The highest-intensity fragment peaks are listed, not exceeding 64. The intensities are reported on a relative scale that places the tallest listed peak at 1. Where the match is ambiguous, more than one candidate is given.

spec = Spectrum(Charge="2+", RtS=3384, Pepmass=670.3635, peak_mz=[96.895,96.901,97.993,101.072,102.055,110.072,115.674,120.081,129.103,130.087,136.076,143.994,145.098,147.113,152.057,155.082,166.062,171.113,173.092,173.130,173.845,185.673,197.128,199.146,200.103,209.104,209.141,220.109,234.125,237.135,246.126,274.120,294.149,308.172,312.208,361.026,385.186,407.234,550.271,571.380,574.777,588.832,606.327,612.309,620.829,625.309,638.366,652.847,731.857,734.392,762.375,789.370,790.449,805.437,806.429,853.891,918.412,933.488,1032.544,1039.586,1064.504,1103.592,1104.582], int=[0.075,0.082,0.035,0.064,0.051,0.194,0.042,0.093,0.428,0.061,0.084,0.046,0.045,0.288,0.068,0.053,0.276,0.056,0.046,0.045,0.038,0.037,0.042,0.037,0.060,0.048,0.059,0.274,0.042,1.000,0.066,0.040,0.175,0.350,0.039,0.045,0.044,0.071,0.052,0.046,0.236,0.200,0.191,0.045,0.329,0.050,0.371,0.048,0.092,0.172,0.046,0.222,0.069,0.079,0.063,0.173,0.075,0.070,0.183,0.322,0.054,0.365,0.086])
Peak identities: 237.135 -> b2, 129.103 -> y1-H2O, 638.366 -> prec-CH4SO++, 1103.592 -> y10, 308.172 -> b3, 620.829 -> y11++, 1039.586 -> y10-CH4SO, 147.113 -> y1, 588.832 -> y11-CH4SO++, 110.072 -> imm. H, 606.327 -> y5, 1032.544 -> y9, 294.149 -> y2, 734.392 -> b7, 805.437 -> b8, 407.234 -> y3, 933.488 -> b9, 790.449 -> y7, 101.072 -> imm. Q, 130.087 -> y1-NH3, 200.103 -> QA internal, 209.141 -> a2, 550.271 -> b5, 209.104 -> HA internal, 612.309 -> y11-NH3++, 385.186 -> ANQA internal
Top candidate: VHANQAIAQLM[+15.9949]K
Chance of being right: 0.99
Modifications: oxidation on M11; Mass error: +3.5 ppm; Cleavages seen: 9 of 11; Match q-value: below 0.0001; Stretches of unproven order: N4-Q5, A6-I7

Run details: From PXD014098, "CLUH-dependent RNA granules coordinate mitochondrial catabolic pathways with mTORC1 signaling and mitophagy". Organism of origin: Mus musculus. Experimental condition: material: primary hepatocytes; genotype: liver-specific Cluh knockout. The proteins underwent trypsin digestion. Spectra from Q Exactive, fragmentation method HCD.